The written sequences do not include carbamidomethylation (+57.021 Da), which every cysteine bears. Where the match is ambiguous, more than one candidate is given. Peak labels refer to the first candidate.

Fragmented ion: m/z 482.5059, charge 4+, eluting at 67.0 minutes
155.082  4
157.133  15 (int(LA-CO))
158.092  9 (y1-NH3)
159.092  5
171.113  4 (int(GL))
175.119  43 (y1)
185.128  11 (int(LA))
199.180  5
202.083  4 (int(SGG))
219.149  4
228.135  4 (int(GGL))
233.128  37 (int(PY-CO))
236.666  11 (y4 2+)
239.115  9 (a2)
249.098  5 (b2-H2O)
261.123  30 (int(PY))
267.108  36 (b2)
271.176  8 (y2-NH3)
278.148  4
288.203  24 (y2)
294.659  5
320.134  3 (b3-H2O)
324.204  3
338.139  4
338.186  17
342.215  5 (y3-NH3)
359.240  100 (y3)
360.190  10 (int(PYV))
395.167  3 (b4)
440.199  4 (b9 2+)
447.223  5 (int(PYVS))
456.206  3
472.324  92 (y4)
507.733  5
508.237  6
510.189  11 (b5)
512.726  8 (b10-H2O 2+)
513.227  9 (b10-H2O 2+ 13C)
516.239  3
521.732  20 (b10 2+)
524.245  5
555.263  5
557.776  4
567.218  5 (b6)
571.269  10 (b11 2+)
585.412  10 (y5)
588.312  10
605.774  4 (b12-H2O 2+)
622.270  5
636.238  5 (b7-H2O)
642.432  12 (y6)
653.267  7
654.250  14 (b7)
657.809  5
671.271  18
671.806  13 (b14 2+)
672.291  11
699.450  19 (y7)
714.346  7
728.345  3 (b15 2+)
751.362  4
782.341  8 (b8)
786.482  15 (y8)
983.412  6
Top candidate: HEAGDGSKPYVSGGLLAIR
Conf.: near certain
Calculated mass: 1925.9959 Da; Bond coverage: 16 of 18; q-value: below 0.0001; Protein match: 4-hydroxy-tetrahydrodipicolinate reductase (Rmet_3210, Q1LIE4)

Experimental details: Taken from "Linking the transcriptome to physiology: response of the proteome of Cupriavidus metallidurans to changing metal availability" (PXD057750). Source organism: Cupriavidus metallidurans CH34. Recorded for this sample: medium: Tris-buffered mineral salt medium with sodium gluconate. Proteolysis was carried out with trypsin. Instrument: Orbitrap Exploris 480 (fragmentation by HCD).